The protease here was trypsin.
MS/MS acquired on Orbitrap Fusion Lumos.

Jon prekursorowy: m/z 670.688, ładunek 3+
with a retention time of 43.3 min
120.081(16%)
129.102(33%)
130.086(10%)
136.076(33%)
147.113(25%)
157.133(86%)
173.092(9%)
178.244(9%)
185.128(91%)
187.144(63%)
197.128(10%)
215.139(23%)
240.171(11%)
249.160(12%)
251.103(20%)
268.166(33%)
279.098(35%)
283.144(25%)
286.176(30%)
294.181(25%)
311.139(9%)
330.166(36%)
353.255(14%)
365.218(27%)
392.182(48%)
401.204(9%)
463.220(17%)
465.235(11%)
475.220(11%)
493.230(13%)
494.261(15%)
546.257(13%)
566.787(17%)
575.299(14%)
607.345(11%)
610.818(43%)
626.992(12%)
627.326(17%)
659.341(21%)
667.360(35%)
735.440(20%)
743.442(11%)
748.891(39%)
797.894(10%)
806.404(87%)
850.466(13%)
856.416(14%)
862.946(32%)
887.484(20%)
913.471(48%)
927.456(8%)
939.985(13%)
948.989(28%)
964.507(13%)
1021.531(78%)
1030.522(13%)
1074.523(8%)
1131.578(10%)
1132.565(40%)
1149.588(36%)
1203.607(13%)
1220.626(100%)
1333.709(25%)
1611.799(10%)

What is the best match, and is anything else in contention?
IATIDYLAQGNDKLEAFK
Certainty: almost certain, 99%

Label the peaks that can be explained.
y1 (147.113); y2 (294.181); y3 (365.218); y4 (494.261); y5 (607.345); y6 (735.440); y7 (850.466); y8 (964.507); y9 (1021.531); y10 (1149.588); y10²⁺ (575.299); y11 (1220.626); y11²⁺ (610.818); y12 (1333.709); y12²⁺ (667.360); y13²⁺ (748.891); y14 (1611.799); y14²⁺ (806.404); y15²⁺ (862.946); y16²⁺ (913.471); y17²⁺ (948.989); b2 (185.128); b3 (286.176); y1-H2O (129.102); y1-NH3 (130.086); y10-H2O (1131.578); y10-NH3 (1132.565); y10-NH3²⁺ (566.787); y11-NH3 (1203.607); y14-NH3²⁺ (797.894); y17-H2O²⁺ (939.985); b3-H2O (268.166); b6-H2O (659.341); a2 (157.133); internal-AT (173.092); internal-TI-CO (187.144); internal-TI-H2O (197.128); internal-TI (215.139); internal-DY-CO (251.103); internal-DY (279.098); internal-TID (330.166); internal-IDY (392.182); internal-ATID (401.204); internal-DYLA (463.220); internal-TIDY (493.230); immonium F (120.081); immonium Y (136.076)

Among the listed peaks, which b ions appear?
b2 and b3.

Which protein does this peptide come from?
5'-Nucleotidase C-terminal domain-containing protein (CTM59_11910, A0A2M8TIY4), residues 196 to 213; number of other genes with the same peptide: 12.